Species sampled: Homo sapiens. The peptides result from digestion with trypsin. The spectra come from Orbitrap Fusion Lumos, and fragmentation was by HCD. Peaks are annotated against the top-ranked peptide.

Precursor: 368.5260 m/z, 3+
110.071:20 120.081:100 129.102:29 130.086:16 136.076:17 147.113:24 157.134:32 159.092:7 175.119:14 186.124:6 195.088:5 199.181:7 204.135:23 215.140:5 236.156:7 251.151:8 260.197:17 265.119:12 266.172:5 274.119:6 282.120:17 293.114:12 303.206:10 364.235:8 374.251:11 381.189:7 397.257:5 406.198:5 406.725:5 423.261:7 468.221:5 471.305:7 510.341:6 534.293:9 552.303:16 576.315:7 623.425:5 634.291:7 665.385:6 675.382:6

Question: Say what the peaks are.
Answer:
147.113  y1
204.135  y2
303.206  y3
576.315  y5
675.382  y6
406.725  y7^2+
129.102  y1-H2O
130.086  y1-NH3
186.124  y2-H2O
274.119  b3-H2O
195.088  internal GH
282.120  internal SGH
381.189  internal SGHV
110.071  imm H
120.081  imm F
159.092  imm W

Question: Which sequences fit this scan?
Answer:
- FSGHVSWVGK: 99%

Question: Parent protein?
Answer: Acyl-coenzyme A thioesterase 9, mitochondrial (ACOT9, Q9Y305), residues 167 to 176.

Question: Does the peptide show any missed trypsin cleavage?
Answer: No missed sites.

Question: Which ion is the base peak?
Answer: m/z 120.081 is labelled imm F, which refers to the immonium ion of phenylalanine.